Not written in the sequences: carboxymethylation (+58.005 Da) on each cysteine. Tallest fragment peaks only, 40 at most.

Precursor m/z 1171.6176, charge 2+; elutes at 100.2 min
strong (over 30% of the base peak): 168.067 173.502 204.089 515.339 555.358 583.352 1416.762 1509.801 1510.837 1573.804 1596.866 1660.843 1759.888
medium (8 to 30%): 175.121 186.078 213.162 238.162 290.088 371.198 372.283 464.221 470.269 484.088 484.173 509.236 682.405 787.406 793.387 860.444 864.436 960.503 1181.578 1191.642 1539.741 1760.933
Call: LVEAGIVSPGDLDLVM(+15.99)SDGLGLR (90%)
Elemental formula: C101H172N26O35S | Calculated mass: 2341.2199 Da | Mass error: +0.3 ppm | Matched intensity: 42% | Cleavages seen: 8 of 22 | Neutral mass: 2341.221 Da | Order taken from the database: L1-V2, E3-G5, P9-V15, M16-D18, G19-L22
Peak labels:
* 175.121 = y1
* 515.339 = y5
* 864.436 = y8
* 1573.804 = y15
* 787.406 = y15++
* 1660.843 = y16
* 1759.888 = y17
* 213.162 = b2
* 470.269 = b5
* 583.352 = b6
* 1509.801 = y15-CH4SO
* 555.358 = a6
* 371.198 = int. EAGI

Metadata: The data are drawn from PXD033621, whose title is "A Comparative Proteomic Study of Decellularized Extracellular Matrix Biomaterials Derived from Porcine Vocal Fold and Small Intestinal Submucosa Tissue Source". Derived from Sus scrofa. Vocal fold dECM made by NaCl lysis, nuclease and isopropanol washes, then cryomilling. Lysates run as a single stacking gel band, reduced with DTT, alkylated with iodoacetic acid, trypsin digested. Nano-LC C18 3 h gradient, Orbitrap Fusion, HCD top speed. Experimental condition: material: small intestinal submucosa; treatment: decellularized (commercial). Cleavage enzyme: trypsin. The data come from Orbitrap Fusion.